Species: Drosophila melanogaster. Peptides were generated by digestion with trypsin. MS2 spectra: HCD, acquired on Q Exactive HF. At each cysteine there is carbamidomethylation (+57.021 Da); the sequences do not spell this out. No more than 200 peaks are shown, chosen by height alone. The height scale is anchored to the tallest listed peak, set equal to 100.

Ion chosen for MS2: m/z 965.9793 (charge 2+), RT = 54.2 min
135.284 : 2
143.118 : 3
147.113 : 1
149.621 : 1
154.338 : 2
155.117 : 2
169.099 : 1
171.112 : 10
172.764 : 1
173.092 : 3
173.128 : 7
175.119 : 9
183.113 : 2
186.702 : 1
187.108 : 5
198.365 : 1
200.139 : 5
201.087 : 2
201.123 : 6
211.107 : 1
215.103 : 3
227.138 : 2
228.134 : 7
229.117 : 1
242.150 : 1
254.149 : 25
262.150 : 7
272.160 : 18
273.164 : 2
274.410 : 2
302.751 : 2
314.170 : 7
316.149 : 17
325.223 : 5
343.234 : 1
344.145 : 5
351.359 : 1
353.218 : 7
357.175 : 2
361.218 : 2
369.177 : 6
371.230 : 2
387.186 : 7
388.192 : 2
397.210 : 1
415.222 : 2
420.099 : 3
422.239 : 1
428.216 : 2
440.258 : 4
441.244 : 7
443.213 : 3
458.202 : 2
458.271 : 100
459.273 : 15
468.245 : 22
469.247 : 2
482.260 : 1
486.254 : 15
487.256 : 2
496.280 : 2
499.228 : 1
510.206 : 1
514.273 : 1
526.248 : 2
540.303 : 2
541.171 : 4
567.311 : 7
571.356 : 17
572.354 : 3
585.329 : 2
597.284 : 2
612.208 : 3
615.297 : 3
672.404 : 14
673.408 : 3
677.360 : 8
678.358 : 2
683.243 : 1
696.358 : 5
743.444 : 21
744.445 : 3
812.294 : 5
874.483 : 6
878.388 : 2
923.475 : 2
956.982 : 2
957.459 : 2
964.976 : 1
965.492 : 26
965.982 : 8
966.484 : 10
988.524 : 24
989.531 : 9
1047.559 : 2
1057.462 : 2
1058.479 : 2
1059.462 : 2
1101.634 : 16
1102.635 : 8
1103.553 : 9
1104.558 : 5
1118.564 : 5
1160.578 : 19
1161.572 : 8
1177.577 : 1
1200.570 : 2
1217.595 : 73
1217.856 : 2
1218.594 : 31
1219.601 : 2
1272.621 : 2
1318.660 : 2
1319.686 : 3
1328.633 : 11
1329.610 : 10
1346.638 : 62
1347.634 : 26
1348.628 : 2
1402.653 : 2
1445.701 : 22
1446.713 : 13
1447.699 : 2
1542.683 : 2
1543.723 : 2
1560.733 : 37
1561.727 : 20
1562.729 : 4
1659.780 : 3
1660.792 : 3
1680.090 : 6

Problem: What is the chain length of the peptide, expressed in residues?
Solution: 19 residues long.

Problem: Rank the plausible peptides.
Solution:
#1 VATVDVEGGDNMATLPVSR 0.99

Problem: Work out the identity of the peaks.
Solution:
- 175.119: y1
- 262.150: y2
- 361.218: y3
- 458.271: y4
- 571.356: y5
- 672.404: y6
- 743.444: y7
- 874.483: y8
- 988.524: y9
- 1103.553: y10
- 1160.578: y11
- 1217.595: y12
- 1346.638: y13
- 1445.701: y14
- 1560.733: y15
- 1659.780: y16
- 171.112: b2
- 272.160: b3
- 371.230: b4
- 486.254: b5
- 585.329: b6
- 1057.462: b11
- 440.258: y4-H2O
- 441.244: y4-NH3
- 1200.570: y12-NH3
- 1328.633: y13-H2O
- 1329.610: y13-NH3
- 1543.723: y15-NH3
- 254.149: b3-H2O
- 353.218: b4-H2O
- 468.245: b5-H2O
- 567.311: b6-H2O
- 696.358: b7-H2O
- 143.118: a2
- 343.234: a4
- 956.982: p-H2O 2+
- 957.459: p-NH3 2+
- 965.982: p 2+
- 169.099: int(VS-H2O)
- 173.092: int(AT)
- 173.128: int(TV-CO)
- 183.113: int(TV-H2O)
- 187.108: int(VS)
- 201.123: int(TV)
- 211.107: int(VE-H2O)
- 215.103: int(VD)
- 229.117: int(VE)
- 314.170: int(VDV)
- 316.149: int(TVD)
- 344.145: int(DVE)
- 387.186: int(ATVD)
- 415.222: int(TVDV)
- 443.213: int(VDVE)
- 273.164: b3 M+1
- 388.192: int(ATVD) M+1
- 459.273: y4 M+1
- 469.247: b5-H2O M+1
- 487.256: b5 M+1
- 673.408: y6 M+1
- 744.445: y7 M+1
- 966.484: p 2+ M+1
- 989.531: y9 M+1
- 1104.558: y10 M+1
- 1161.572: y11 M+1
- 1218.594: y12 M+1
- 1219.601: y12 M+2
- 1347.634: y13 M+1
- 1348.628: y13 M+2
- 1446.713: y14 M+1
- 1561.727: y15 M+1
- 1562.729: y15 M+2
- 1660.792: y16 M+1

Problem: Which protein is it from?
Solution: Otopetrin-like a, isoform A (OtopLa, Q9W4A6), residues 8 to 26.